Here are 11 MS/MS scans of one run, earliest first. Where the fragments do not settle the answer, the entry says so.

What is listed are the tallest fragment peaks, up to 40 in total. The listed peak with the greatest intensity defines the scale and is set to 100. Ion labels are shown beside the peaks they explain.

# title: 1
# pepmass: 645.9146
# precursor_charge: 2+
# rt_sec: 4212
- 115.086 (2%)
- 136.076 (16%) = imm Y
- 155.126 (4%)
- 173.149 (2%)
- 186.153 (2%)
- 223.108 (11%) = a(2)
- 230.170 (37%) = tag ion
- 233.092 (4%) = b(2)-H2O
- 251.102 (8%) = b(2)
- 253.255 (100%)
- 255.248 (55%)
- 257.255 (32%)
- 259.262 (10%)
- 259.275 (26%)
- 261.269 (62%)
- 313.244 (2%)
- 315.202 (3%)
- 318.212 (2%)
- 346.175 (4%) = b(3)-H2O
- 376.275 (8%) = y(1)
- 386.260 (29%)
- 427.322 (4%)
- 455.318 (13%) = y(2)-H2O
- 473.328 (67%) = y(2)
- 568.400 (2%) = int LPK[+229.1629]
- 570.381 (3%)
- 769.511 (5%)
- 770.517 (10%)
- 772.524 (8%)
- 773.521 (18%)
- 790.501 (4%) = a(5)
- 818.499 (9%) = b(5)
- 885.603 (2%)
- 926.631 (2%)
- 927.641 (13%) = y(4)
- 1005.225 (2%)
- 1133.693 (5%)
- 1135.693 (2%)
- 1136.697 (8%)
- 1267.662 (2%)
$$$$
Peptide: YSLPK[+229.1629]PK[+229.1629]
Match confidence: 75%
Alternative assignments: YSIPK[+229.1629]PK[+229.1629] (20%)

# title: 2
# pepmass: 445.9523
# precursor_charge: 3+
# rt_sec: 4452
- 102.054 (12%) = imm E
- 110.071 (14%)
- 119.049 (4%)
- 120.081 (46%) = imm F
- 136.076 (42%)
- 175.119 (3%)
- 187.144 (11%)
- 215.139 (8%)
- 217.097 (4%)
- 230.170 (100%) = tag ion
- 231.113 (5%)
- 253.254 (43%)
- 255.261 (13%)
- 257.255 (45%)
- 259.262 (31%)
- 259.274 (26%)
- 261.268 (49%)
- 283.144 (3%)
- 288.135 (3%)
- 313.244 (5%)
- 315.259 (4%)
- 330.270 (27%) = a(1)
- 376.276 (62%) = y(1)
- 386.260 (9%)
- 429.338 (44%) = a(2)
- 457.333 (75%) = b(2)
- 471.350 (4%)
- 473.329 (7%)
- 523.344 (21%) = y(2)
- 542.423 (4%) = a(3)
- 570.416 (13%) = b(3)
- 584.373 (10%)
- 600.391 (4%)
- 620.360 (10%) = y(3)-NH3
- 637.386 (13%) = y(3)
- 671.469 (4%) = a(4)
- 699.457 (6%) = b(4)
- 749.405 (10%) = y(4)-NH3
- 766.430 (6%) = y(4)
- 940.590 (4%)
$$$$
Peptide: K[+229.1629]VLENFK[+229.1629]
Match confidence: 75%
Alternative assignments: [+229.1629]-KVLENFK[+229.1629] (10%)

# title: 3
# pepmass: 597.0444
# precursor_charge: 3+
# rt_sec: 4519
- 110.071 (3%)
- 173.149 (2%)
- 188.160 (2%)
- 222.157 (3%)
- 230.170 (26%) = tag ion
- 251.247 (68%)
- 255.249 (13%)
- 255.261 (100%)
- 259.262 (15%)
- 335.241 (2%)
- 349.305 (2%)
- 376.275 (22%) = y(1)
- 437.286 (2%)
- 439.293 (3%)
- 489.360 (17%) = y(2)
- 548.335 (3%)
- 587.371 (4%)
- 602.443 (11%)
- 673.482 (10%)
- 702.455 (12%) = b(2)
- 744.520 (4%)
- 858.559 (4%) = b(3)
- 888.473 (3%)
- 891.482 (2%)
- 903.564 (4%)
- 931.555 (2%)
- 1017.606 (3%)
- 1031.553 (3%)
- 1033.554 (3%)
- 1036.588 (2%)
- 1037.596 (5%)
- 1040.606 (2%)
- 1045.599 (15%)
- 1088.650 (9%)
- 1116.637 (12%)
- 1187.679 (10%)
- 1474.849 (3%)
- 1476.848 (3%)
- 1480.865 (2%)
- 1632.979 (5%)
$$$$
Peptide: [+229.1629]-K[+229.1629]N[+0.9840]RLEEALK[+229.1629]
Match confidence: 60%
Alternative assignments: [+229.1629]-DK[+229.1629]LGNSNLLK[+229.1629] (10%)

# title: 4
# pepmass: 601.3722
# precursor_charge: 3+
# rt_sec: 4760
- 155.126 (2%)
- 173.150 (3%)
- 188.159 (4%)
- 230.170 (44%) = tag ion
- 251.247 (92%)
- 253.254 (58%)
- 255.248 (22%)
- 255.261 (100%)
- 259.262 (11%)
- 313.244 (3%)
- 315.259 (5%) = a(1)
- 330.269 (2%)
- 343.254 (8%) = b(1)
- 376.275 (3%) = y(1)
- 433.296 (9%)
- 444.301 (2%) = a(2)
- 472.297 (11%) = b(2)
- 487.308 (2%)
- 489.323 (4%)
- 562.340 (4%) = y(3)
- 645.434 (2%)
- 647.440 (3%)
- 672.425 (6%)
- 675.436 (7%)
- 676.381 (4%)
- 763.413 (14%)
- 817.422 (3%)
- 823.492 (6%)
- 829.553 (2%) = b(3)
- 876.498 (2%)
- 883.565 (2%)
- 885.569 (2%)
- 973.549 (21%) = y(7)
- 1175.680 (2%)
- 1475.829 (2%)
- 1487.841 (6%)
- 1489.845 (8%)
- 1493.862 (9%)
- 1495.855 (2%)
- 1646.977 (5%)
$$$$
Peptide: [+229.1629]-IEK[+229.1629]NIPSDAK[+229.1629]
Match confidence: 50%

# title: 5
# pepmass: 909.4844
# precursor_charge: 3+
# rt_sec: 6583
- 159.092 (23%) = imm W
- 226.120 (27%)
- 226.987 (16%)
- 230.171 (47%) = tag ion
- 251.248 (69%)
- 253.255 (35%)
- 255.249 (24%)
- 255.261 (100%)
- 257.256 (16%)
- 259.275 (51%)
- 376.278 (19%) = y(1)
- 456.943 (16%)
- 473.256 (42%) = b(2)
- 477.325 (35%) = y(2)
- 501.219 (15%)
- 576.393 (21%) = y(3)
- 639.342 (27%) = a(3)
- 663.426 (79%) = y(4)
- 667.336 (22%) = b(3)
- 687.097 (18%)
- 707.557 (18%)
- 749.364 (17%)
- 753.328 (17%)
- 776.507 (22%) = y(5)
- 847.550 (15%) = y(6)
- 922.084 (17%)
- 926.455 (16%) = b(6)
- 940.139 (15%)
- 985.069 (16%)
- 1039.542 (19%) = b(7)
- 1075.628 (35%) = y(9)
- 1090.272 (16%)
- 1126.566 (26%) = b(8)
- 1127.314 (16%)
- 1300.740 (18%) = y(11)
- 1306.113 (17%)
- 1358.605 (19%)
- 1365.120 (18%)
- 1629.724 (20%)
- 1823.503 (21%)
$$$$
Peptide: [+229.1629]-ENH[+57.0215]TTGLSWNPQGGNALSVTK[+229.1629]
Match confidence: 75%

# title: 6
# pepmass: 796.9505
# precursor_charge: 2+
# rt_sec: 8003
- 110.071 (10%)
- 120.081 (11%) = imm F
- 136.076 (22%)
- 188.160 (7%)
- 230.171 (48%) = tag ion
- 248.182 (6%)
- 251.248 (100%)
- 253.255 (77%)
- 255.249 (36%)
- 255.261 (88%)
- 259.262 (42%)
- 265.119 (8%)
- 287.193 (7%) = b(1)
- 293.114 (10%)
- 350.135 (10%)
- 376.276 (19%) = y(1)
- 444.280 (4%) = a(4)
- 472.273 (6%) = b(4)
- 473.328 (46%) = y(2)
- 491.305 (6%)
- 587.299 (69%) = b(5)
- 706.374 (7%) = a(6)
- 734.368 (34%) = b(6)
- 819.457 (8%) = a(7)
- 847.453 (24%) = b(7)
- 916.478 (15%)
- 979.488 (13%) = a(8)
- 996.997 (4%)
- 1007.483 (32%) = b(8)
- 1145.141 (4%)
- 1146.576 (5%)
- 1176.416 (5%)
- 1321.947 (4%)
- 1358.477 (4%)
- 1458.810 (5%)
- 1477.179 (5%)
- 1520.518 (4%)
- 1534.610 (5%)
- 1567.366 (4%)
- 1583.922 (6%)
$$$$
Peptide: [+229.1629]-GGGAN[+0.9840]FLC[+57.0215]LPK[+229.1629]
Match confidence: 99%

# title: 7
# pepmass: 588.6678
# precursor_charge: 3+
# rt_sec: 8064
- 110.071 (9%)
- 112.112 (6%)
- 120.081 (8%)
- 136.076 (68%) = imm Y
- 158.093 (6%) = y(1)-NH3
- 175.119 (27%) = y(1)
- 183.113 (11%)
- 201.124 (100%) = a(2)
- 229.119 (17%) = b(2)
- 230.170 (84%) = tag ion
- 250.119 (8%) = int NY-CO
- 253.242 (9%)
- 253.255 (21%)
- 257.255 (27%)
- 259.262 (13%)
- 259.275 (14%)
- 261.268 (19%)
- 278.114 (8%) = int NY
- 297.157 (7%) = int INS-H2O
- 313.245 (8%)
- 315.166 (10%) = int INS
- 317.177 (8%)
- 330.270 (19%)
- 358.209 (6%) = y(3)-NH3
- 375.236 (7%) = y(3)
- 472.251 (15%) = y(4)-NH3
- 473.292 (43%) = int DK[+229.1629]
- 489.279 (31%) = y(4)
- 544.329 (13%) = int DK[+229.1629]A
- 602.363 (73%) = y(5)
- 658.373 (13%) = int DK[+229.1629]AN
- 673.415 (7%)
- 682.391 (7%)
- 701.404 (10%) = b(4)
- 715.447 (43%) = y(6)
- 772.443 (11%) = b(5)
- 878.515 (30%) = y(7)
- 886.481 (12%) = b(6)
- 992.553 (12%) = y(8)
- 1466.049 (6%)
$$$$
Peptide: DLDK[+229.1629]ANYLINSLR
Match confidence: 99%

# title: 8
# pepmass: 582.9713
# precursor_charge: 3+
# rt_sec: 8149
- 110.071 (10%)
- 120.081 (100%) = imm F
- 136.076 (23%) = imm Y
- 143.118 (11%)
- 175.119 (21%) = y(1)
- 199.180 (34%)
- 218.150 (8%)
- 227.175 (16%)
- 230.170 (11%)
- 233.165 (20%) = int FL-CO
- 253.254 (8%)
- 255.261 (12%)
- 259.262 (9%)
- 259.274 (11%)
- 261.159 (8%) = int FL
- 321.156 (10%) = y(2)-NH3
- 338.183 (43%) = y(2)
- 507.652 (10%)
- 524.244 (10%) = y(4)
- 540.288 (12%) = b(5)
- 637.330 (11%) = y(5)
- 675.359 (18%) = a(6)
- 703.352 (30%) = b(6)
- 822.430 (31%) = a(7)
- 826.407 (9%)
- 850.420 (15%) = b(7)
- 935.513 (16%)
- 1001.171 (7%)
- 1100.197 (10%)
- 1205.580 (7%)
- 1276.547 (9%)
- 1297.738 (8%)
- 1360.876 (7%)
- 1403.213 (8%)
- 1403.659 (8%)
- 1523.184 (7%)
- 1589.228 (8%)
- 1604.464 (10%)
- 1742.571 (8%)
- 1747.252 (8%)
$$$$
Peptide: RPQSAYFLFLADYR
Match confidence: 99%

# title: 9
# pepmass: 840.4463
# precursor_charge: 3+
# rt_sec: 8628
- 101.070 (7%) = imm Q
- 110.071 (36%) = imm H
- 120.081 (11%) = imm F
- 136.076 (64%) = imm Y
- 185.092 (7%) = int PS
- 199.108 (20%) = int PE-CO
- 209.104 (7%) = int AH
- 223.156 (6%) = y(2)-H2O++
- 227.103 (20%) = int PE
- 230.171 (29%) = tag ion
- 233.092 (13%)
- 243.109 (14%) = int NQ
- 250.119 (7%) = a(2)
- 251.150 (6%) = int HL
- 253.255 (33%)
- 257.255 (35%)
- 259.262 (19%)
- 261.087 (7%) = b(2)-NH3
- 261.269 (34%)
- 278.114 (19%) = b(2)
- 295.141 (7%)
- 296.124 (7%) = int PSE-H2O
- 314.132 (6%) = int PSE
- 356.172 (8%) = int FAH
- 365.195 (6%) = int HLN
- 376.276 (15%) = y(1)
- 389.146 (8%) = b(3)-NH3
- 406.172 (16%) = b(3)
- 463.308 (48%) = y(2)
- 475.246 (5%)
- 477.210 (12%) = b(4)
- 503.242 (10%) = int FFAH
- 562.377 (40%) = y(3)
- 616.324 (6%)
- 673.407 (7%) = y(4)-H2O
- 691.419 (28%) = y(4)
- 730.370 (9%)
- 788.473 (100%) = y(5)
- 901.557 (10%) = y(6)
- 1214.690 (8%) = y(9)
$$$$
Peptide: YNQAVFFAHLNPSELPEVSK[+229.1629]
Match confidence: 99%

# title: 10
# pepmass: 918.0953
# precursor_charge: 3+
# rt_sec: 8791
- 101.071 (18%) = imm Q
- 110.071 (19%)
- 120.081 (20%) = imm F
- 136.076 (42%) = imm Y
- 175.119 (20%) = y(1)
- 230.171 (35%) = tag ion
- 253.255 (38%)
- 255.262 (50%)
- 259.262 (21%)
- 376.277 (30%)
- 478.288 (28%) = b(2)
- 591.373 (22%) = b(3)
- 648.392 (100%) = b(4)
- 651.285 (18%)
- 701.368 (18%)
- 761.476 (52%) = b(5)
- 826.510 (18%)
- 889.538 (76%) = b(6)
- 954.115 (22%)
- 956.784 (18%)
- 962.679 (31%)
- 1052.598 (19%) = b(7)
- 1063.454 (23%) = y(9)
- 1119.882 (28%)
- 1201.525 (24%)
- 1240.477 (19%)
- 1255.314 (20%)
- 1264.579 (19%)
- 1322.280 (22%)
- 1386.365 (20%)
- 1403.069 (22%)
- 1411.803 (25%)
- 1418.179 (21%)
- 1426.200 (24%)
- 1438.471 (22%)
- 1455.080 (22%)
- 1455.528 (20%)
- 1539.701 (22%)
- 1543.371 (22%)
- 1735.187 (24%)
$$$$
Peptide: [+229.1629]-TFLGLQYSNEC[+57.0215]FC[+57.0215]GNNLNTDR
Match confidence: 90%

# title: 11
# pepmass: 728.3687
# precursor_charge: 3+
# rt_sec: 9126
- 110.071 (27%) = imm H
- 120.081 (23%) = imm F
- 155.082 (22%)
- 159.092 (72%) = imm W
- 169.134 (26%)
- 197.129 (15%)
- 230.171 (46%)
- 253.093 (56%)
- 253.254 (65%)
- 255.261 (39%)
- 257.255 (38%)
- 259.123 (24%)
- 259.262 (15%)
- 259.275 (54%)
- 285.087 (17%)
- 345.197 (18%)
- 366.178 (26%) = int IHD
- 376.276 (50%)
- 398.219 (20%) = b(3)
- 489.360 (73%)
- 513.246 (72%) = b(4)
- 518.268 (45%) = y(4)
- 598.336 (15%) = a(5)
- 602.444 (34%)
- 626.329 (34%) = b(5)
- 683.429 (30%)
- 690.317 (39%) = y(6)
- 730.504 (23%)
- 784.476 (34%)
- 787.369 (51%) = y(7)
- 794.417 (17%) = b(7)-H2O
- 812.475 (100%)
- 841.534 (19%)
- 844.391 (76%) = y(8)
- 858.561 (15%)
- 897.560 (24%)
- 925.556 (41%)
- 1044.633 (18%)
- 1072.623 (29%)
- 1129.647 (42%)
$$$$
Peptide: FIHDIVSLWDIGPGDQQSR
Match confidence: 90%

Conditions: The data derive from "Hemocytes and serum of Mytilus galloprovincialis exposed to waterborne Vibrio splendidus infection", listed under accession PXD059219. The sample was obtained from Mytilus galloprovincialis. Sample conditions: run type: fraction series; material: hemocytes; tmt mix: 5 control and 5 Vibrio splendidus infected pools; fraction: high pH fraction 6. Digestion protease: trypsin. Instrument = LTQ Orbitrap Elite.